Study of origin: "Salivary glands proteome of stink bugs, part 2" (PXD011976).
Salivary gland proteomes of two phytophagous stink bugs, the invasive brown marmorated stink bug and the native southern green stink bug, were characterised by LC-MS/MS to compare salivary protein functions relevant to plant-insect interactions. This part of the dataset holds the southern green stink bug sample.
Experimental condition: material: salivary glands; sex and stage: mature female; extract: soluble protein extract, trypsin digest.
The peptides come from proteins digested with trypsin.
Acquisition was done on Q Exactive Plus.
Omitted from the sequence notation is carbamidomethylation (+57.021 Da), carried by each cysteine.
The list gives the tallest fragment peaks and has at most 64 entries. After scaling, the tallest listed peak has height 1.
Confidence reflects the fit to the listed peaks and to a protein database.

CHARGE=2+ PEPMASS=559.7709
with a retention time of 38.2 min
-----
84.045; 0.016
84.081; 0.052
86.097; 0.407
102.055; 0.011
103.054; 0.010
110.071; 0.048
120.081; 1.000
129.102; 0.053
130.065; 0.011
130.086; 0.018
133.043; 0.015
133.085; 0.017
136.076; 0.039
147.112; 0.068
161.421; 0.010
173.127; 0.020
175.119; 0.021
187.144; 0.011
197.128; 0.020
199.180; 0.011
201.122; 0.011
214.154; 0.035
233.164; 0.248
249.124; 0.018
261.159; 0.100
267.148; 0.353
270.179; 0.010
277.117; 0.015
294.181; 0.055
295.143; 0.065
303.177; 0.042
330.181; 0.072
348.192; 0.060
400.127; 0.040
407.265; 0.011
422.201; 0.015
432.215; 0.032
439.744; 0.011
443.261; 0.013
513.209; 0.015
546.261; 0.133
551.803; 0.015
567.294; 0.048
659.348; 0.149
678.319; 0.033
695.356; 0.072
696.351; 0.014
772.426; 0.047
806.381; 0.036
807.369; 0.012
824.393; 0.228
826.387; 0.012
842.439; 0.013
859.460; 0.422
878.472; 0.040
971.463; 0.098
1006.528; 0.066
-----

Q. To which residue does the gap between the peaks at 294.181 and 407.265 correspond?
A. gap=113.084; residue=leucine or isoleucine (L/I); residue mass=113.084

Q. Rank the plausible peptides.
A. FFEQCIFK, probability 99%

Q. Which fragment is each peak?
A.
y1: 147.112
y2: 294.181
y3: 407.265
y4: 567.294
y5: 695.356
y6: 824.393
y7: 971.463
b2: 295.143
y1-H2O: 129.102
y1-NH3: 130.086
y5-NH3: 678.319
y6-H2O: 806.381
y6-NH3: 807.369
a2: 267.148
internal IF-CO: 233.164
internal FE-CO: 249.124
internal IF: 261.159
internal FE: 277.117
immonium E-H2O: 84.045
immonium K-NH3: 84.081
immonium L/I: 86.097
immonium E: 102.055
immonium F: 120.081
immonium C(cam): 133.043

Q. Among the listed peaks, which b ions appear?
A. b2.

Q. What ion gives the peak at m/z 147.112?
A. m/z 147.112 is assigned as y1, that is, the last residue (K), charge 1+.